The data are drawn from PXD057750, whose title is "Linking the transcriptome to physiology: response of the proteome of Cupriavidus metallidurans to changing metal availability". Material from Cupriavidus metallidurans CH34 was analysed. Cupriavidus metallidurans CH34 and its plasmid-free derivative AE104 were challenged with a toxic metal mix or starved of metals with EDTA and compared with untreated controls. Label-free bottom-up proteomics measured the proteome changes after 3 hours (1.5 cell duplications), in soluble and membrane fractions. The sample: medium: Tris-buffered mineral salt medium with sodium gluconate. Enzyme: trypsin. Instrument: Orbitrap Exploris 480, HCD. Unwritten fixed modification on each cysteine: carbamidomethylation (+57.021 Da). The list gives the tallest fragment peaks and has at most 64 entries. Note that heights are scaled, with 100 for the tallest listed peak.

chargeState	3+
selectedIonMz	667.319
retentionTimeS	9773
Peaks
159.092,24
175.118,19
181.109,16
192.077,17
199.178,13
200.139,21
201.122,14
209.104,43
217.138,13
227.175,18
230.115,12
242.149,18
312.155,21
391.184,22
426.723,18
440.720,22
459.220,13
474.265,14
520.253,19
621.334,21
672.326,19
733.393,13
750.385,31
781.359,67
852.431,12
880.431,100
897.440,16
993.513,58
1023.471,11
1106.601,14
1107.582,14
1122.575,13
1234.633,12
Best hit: MLNLLGDCWFEFGLER (probable, 90%)
Elemental formula: C91H134N22O25S2 | Theoretical neutral mass: 1998.9332 Da | Source protein: N5-carboxyaminoimidazole ribonucleotide synthase (purK, Q1LR34) | Taxon: Cupriavidus metallidurans | Residues the ladder does not order: M1-W9, F10-E11, G13-E15
Explained peaks:
imm(W) 159.09
y1 175.12
a2 217.14
y4 474.27
y5 621.33
y7 897.44